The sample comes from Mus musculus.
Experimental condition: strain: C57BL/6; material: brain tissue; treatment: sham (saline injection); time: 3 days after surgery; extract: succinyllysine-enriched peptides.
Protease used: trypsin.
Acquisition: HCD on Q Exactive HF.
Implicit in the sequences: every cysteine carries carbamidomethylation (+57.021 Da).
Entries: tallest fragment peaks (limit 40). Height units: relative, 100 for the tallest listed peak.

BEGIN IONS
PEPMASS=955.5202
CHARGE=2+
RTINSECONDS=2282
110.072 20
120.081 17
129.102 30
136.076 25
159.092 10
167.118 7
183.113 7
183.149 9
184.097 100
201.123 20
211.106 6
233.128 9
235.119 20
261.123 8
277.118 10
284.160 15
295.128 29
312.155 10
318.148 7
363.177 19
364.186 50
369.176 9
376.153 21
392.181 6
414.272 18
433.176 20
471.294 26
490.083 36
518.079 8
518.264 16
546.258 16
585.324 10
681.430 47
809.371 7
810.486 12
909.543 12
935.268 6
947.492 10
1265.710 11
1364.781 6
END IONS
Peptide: K(succ)M(ox)GLVDQLVEPLGPGIK
Confidence: high
Other candidates: n/a
Modified residues: succinylation on K1 and oxidation on M2
Calculated monoisotopic mass: 1909.0231 Da
Precursor error: +1.5 ppm
Source protein: Trifunctional enzyme subunit alpha, mitochondrial (Hadha, Q8BMS1)
Location: 214-230
Precursor neutral mass: 1909.026 Da
Residues the ladder does not order: K1-M2, D6-L8, V9-E10, P11-L12, P14-K17
Assignments:
y7: 681.430
y1-H2O: 129.102
y5: 471.294
b2: 376.153
b3: 433.176
a1: 201.123
y4: 414.272
b4: 546.258
a4: 518.264
y9: 909.543
y12: 1265.710
b2-CH4SO: 312.155
b3-CH4SO: 369.176
int M(ox)GL: 318.148
y13: 1364.781